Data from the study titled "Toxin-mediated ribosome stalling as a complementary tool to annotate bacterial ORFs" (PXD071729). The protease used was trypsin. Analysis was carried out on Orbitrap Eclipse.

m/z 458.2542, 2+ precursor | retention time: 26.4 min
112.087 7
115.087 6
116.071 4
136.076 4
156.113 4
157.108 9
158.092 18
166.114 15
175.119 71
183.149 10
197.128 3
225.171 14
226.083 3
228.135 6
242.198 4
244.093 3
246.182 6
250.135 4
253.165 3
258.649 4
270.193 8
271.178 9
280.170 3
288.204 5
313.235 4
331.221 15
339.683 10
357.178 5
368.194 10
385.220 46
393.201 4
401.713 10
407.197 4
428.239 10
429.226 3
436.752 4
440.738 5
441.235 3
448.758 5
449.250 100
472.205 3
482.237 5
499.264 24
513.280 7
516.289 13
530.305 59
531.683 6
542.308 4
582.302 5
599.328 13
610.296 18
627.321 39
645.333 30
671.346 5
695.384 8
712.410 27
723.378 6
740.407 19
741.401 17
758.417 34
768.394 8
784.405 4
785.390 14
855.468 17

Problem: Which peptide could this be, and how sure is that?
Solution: INELDRR (highly likely, 95%)

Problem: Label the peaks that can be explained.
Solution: 175.119 (y1 +R), 331.221 (y2 +R), 280.170 (y4^2 +LD), 401.713 (y6^2 +NE), 228.135 (b2 +IN), 357.178 (b3 +E), 157.108 (y1-H2O), 158.092 (y1-NH3), 428.239 (y3-H2O), 429.226 (y3-NH3), 542.308 (y4-NH3), 671.346 (y5-NH3), 784.405 (y6-H2O), 785.390 (y6-NH3), 393.201 (y6-NH3^2), 723.378 (b6-H2O), 449.250 (precursor-H2O^2), 472.205 (internal-NELD), 112.087 (Imm-R-NH3)
Another precursor seems to contribute: RIDNQLR (2+, m/z 457.76): 270.193 (b2), 288.204 (y2), 385.220 (b3), 499.264 (b4), 530.305 (y4), 627.321 (b5), 645.333 (y5), 740.407 (b6), 758.417 (y6)